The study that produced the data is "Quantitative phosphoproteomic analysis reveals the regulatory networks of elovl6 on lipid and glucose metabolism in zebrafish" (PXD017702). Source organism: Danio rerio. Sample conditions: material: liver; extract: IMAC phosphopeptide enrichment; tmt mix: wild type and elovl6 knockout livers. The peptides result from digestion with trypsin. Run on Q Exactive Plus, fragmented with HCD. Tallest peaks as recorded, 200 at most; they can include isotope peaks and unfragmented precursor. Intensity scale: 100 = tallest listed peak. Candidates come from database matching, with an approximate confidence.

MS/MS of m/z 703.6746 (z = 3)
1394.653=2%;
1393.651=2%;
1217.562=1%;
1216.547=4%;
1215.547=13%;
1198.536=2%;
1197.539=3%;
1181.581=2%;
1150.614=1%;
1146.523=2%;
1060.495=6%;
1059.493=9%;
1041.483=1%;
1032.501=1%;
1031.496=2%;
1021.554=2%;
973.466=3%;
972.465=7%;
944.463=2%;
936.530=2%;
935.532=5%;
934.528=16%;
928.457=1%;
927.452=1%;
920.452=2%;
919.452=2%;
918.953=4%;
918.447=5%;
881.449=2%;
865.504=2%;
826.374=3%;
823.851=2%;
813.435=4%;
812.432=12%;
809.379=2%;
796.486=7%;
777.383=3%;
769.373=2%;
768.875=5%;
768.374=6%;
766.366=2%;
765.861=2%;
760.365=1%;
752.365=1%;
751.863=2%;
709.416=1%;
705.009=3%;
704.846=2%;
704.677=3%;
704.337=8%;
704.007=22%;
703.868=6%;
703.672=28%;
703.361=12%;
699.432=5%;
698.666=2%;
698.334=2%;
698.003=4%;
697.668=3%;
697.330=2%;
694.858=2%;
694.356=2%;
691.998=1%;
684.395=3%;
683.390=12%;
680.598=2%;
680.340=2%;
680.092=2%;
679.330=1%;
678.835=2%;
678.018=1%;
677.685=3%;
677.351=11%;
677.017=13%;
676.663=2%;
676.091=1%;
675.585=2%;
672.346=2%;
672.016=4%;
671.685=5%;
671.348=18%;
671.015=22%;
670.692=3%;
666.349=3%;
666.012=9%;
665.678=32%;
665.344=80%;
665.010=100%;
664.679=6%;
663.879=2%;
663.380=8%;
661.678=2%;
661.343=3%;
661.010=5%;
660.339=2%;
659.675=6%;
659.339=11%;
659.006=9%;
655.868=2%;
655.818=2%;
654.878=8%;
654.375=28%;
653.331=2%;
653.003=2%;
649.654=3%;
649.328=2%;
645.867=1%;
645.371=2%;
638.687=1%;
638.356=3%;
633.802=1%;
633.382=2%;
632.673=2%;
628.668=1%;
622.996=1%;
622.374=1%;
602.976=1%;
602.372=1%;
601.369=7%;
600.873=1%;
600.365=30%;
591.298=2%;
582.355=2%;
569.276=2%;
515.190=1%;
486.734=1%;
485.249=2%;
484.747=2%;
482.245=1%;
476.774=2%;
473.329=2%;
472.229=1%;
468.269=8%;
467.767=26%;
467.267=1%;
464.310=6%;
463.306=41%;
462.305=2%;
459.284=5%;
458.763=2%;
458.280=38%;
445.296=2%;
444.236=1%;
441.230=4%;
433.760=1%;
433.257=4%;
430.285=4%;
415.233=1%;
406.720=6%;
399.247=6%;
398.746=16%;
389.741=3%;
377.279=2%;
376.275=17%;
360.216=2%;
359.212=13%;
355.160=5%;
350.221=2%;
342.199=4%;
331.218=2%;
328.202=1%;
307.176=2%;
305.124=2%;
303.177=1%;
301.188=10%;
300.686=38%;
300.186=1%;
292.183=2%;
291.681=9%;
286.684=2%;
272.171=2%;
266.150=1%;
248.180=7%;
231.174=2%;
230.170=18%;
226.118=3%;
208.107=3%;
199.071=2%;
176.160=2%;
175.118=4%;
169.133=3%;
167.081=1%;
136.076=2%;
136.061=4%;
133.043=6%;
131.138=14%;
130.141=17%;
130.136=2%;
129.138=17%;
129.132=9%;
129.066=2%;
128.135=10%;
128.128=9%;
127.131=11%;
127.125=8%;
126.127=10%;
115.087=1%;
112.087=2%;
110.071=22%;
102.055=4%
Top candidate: (+229.16)-EVPQEC(+57.02)SSS(+79.97)PVHSK(+229.16) (confidence 99%)
Mods: a TMT 6/10/11-plex tag on the N-terminus, carbamidomethylation on C6, phosphorylation on S9 and a TMT 6/10/11-plex tag on K14; Chemical formula: C80[13C]8H144N21[15N]2O32PS; Calculated mass: 2108.0015 Da; Mass error: +0.2 ppm; Intensity explained: 52%; Backbone bonds with an ion: 12 of 13; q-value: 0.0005; From protein: Histone-lysine N-methyltransferase (kmt2a, F1QL52); Protein positions: 186-199; Order not shown by the fragments: P3-Q4
Marked peaks: 463.306 y2, 458.280 b2, 300.686 y3^2+, 600.365 y3, 703.672 prec^3+, 671.015 prec-H3PO4^3+, 704.007 prec^3+ isotope, 110.071 immonium H, 230.170 intact tag, 671.348 prec-H3PO4^3+ isotope, 376.275 y1, 129.138 reporter ion, 130.141 reporter ion, 398.746 y5^2+, 131.138 reporter ion, 359.212 b1, 1215.547 b9-H3PO4, 812.432 b5, 683.390 b4, 127.131 reporter ion, 126.127 reporter ion, 301.188 y3^2+ isotope, 128.135 reporter ion, 128.128 reporter ion, 129.132 reporter ion, 291.681 y3-H2O^2+, 1059.493 b7, 127.125 reporter ion, 704.337 prec^3+ 2nd isotope, 796.486 y5, 972.465 b6, 601.369 y3 isotope, 133.043 immonium C(cam), 464.310 y2 isotope, 1060.495 b7 isotope, 399.247 y5^2+ isotope, 671.685 prec-H3PO4^3+ 2nd isotope, 459.284 b2 isotope, 699.432 y4, 355.160 int. PQE, 698.003 prec-NH3^3+, 813.435 b5 isotope, 433.257 y6-H3PO4^2+, 430.285 a2, 102.055 immonium E, 1216.547 b9-H3PO4 isotope, 672.016 prec-H3PO4^3+ 3rd isotope, 973.466 b6 isotope, 684.395 b4 isotope, 226.118 int. PQ, 697.668 prec-H2O^3+, 704.677 prec^3+ 3rd isotope, 826.374 y12^2+, 389.741 y5-H2O^2+, 777.383 y12-H3PO4^2+, 331.218 a1, 350.221 y4^2+, 1031.496 a7, 292.183 y3-H2O^2+ isotope, 582.355 y3-H2O, 698.334 prec-NH3^3+ isotope, 130.136 reporter ion, 476.774 y7-H3PO4^2+, 865.504 y6-H3PO4, 698.666 prec-NH3^3+ 2nd isotope, 445.296 y2-H2O, 231.174 intact tag isotope, 569.276 y8^2+, 360.216 b1 isotope, 944.463 a6, 823.851 b12^2+, 1146.523 b8, 377.279 y1 isotope, 602.372 y3 2nd isotope, 1041.483 b7-H2O, 1032.501 a7 isotope, 433.760 y6-H3PO4^2+ isotope, 515.190 int. PQEC(+57.02), 482.245 y6^2+